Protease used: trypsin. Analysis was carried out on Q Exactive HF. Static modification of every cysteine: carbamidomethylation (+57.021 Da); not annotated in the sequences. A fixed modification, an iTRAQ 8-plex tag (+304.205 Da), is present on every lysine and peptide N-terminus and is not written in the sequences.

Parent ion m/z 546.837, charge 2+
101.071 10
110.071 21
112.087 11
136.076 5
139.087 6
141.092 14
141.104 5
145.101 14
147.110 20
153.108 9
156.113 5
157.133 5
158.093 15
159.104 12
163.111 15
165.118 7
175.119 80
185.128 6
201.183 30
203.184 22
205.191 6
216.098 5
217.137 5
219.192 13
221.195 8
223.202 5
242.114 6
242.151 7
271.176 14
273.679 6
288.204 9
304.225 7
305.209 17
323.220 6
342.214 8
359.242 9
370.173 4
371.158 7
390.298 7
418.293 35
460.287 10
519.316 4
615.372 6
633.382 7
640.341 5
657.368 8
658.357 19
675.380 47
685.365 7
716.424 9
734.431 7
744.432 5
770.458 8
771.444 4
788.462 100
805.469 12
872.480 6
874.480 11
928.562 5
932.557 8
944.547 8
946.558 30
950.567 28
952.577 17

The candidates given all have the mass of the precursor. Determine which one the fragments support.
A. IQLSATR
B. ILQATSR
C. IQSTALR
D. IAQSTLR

Choose C, IQSTALR. Matched b and y ions: 3 for A, 3 for B, 9 for C and 5 for D.

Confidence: 0.98
Ion assignments: y1 (175.119) | y2 (288.204) | y3 (359.242) | y4 (460.287) | y6 (675.380) | b1 (418.293) | b3 (633.382) | b4 (734.431) | b5 (805.469) | y1-17 (158.093) | y2-17 (271.176) | y3-17 (342.214) | y6-18 (657.368) | y6-17 (658.357) | b3-18 (615.372) | b4-18 (716.424) | a1 (390.298) | imm(Q) (101.071) | imm(R-17) (112.087)